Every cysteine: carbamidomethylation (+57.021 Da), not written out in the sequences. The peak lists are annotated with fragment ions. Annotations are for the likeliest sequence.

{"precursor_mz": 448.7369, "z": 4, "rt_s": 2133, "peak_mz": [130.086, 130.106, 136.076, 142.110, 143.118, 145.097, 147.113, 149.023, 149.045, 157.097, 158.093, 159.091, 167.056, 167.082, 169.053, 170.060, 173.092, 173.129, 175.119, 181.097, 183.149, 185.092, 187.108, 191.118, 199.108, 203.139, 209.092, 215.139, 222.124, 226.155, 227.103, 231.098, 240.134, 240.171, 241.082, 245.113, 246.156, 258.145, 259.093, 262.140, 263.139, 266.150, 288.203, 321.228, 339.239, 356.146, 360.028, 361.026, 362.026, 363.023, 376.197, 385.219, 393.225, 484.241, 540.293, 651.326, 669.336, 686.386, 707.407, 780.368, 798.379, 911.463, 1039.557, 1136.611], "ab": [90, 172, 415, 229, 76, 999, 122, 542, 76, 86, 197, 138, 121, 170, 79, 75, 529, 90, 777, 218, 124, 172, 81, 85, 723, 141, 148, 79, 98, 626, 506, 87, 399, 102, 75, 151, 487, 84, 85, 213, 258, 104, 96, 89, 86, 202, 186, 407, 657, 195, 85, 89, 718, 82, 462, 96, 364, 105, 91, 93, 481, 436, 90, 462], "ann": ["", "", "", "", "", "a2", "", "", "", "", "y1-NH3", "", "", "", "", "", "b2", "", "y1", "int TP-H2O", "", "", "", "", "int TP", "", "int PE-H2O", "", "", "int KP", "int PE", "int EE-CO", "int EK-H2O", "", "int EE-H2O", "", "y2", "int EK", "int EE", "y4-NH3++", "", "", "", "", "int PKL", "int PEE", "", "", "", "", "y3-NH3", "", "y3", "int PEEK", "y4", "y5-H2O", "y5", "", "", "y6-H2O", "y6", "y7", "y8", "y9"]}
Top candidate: ATPEEKPKLEEFFAR, 99%
Elemental formula: C82H126N20O25
Intensity explained: 63%
Protein: Glucose-6-phosphate 1-dehydrogenase (G6PD, F7DMG5)
Location: 130-144
Order not shown by the fragments: A1-T2, P3-K6

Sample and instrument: Taxonomy: Equus caballus. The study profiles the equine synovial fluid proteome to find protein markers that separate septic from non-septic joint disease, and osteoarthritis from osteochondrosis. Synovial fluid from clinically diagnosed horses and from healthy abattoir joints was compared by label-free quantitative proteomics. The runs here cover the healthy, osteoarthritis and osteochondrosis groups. Proteolysis: trypsin. These spectra were measured on Q Exactive.